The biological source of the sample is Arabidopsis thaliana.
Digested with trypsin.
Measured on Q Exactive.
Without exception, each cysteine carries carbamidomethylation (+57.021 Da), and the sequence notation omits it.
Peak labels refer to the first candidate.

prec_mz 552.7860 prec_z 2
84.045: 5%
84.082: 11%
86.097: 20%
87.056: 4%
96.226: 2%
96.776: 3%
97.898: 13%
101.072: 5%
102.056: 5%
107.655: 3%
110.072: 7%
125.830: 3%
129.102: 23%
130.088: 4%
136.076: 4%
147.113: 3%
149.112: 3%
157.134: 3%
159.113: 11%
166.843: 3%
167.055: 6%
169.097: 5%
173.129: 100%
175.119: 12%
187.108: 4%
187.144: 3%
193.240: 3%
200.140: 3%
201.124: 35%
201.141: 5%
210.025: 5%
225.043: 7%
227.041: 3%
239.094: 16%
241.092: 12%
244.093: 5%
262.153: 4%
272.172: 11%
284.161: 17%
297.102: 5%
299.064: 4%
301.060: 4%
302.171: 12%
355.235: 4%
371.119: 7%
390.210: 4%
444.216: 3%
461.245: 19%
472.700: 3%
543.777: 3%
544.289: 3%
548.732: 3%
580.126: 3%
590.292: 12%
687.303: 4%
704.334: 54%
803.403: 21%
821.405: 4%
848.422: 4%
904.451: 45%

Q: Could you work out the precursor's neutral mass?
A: Applying (m/z − 1.00728) × 2 yields 1103.557 Da.

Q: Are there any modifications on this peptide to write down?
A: No.

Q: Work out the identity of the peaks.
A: 175.119 -> y1 | 262.153 -> y2 | 390.210 -> y3 | 461.245 -> y4 | 590.292 -> y5 | 704.334 -> y6 | 803.403 -> y7 | 904.451 -> y8 | 201.124 -> b2 | 302.171 -> b3 | 687.303 -> y6-NH3 | 284.161 -> b3-H2O | 173.129 -> a2 | 543.777 -> precursor-H2O²⁺ | 244.093 -> internal NE | 84.045 -> immonium E-H2O | 86.097 -> immonium L/I | 87.056 -> immonium N | 101.072 -> immonium Q | 102.056 -> immonium E

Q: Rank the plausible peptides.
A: {"SITVNEAQSR": "99%"}

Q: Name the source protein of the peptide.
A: Glycine-rich RNA-binding protein 7 (RBG7, Q03250), residues 78 to 87; number of other genes with the same peptide: 3.

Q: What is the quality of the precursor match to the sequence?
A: We calculate m/z 552.7858, so the error is +0.3 ppm.